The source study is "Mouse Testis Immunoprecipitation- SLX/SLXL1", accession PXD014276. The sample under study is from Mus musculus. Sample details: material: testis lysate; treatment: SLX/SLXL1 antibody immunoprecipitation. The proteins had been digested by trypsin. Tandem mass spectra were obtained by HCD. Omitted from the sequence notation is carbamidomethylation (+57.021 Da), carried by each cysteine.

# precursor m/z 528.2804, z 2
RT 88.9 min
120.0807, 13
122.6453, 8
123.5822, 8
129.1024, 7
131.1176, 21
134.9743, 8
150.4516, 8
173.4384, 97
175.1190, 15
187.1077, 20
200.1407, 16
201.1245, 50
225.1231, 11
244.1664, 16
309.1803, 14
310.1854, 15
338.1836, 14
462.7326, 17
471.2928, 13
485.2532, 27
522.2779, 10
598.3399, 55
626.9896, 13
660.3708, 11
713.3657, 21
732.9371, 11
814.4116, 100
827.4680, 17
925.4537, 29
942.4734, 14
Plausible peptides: {"LQTDLFYR": 0.99}
Modifications: none; Formula: C49H74N12O14; Calculated monoisotopic mass: 1054.5447 Da; Share of listed intensity explained: 46%; Bond coverage: 7 of 7; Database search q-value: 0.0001; From protein: Adenylate kinase 8 (Ak8, Q32M07); Taxon: Mus musculus; Stretches of unproven order: none
Fragment matches:
175.1190  y(1)
338.1836  y(2)
485.2532  y(3)
598.3399  y(4)
713.3657  y(5)
814.4116  y(6)
942.4734  y(7)
925.4537  y(7)-NH3
462.7326  y(7)-H2O^2+
225.1231  b(2)-NH3
120.0807  imm. F